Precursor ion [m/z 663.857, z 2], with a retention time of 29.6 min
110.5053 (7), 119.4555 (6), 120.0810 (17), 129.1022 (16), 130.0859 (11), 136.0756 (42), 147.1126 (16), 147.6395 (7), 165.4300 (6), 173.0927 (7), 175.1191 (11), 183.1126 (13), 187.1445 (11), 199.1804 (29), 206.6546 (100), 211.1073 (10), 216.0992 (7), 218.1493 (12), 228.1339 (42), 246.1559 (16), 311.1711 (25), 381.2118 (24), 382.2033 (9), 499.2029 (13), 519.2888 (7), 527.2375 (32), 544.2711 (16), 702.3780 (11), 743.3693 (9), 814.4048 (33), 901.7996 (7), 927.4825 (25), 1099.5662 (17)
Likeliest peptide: INTALAQAYYAK
Match probability: 99%
Not ruled out: nothing close
Chemical formula: C61H95N15O18; Cleavages seen: 8 of 11; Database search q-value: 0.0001; Taxon: Pyrococcus furiosus; Order not fixed by the main ion series: I1-N2, T3-A4, Q7-A8
Peak annotations:
| m/z | ion |
|---|---|
| 147.1126 | y1 +K |
| 218.1493 | y2 +A |
| 381.2118 | y3 +Y |
| 544.2711 | y4 +Y |
| 743.3693 | y6 +QA |
| 814.4048 | y7 +A |
| 927.4825 | y8 +L |
| 1099.5662 | y10 +TA |
| 228.1339 | b2 +IN |
| 129.1022 | y1-18 |
| 130.0859 | y1-17 |
| 211.1073 | b2-17 |
| 311.1711 | b3-18 |
| 382.2033 | b4-18 |
| 173.0927 | int(TA) |
| 216.0992 | int(NT) |
| 136.0756 | imm Y |

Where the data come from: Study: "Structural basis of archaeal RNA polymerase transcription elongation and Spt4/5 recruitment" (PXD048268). The origin of the sample is Pyrococcus furiosus. Sample details: material: His-tag affinity eluate from cell lysate; genotype: His-tagged rpoD (RNA polymerase subunit D); treatment: pulldown bait: His-tagged RNA polymerase; time: 12 hours growth; medium: half-strength SME with yeast extract, peptone, pyruvate; setting: 95 °C, anaerobic. The peptides come from proteins digested with trypsin. Acquisition was done on Q Exactive HF.